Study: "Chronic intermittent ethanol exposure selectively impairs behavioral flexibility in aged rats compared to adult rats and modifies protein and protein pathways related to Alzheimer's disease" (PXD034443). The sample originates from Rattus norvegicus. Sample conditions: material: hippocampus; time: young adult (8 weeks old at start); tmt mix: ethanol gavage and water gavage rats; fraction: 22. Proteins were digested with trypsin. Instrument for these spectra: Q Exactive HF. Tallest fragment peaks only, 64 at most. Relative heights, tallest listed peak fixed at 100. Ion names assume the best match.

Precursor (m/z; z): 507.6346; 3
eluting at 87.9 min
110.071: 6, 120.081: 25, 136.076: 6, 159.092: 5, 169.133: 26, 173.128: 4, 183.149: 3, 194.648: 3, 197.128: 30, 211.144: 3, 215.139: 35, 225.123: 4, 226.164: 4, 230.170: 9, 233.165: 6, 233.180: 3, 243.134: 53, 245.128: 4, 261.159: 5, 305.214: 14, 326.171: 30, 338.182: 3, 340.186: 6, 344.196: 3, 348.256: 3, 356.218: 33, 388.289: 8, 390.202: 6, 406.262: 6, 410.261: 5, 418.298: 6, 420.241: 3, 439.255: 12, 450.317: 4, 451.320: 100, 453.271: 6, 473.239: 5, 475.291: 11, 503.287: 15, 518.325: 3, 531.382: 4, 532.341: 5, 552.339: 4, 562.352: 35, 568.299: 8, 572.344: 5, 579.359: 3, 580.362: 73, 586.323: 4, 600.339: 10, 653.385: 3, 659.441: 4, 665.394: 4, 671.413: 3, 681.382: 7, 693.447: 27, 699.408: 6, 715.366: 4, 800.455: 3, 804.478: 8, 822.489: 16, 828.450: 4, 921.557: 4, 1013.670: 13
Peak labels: imm. F = 120.081; internal PV-CO = 169.133; internal PV = 197.128; a2+ = 215.139; b2-H2O+ = 225.123; y1++ = 226.164; internal LF-CO = 233.165; b2+ = 243.134; internal FP = 245.128; internal LF = 261.159; whole tag = 305.214; internal PVE = 326.171; internal FPV = 344.196; b3+ = 356.218; internal ELF = 390.202; internal PVEL = 439.255; y1+ = 451.320; internal FPVE = 473.239; a4+ = 475.291; b4+ = 503.287; y2-H2O+ = 562.352; internal PVELE = 568.299; a5+ = 572.344; y2+ = 580.362; b5+ = 600.339; a6+ = 671.413; y3+ = 693.447; b6+ = 699.408; a7+ = 800.455; y4-H2O+ = 804.478; y4+ = 822.489; b7+ = 828.450; y5+ = 921.557
ID: LELFPVELEK[TMTpro]
Confidence: near certain
PTMs: a TMTpro tag on K10; Monoisotopic mass: 1519.8822 Da; Error: -0.2 ppm; Explained intensity: 80%; Cleavages seen: 8 of 9; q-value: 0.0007; Measured neutral mass: 1519.882 Da; Residues the ladder does not order: L1-E2